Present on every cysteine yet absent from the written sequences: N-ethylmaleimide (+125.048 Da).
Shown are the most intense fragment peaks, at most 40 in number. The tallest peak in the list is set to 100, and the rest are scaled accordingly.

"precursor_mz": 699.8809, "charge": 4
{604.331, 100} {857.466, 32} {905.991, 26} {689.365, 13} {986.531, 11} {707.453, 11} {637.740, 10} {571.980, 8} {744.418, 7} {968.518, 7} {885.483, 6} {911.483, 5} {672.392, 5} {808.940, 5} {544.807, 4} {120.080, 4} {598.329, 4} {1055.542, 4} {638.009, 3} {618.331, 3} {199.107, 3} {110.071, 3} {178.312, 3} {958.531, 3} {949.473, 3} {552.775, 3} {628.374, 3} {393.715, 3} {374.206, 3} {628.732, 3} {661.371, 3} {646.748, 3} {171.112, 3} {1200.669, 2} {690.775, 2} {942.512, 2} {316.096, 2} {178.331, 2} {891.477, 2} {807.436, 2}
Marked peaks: y3++ (171.112); y6 (707.453); y12++ (672.392); y14++ (744.418); y15++ (808.940); y16++ (857.466); y16+++ (571.980); y17++ (905.991); y17+++ (604.331); y18+++ (638.009); b6 (689.365); b8 (885.483); b9 (986.531); b9-H2O (968.518); a6 (661.371); a9 (958.531); int TP (199.107); int PYL (374.206); int PFPYL (618.331); imm H (110.071); imm F (120.080)
ID: APFPYLPVTPPEGSPSTLTHPLRPPK
Match probability: 90%
Chemical formula: C132H202N32O35
Intensity explained: 80%
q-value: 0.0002
Observed mass: 2795.494 Da

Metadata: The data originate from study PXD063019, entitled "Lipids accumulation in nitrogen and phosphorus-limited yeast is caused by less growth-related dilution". The study covers Yarrowia lipolytica and Rhodotorula toruloides. Sample conditions: strain: IFO0880; material: cells; method: label-free data-dependent acquisition, Orbitrap Fusion Lumos. Proteolysis: trypsin. The fragments were produced by HCD.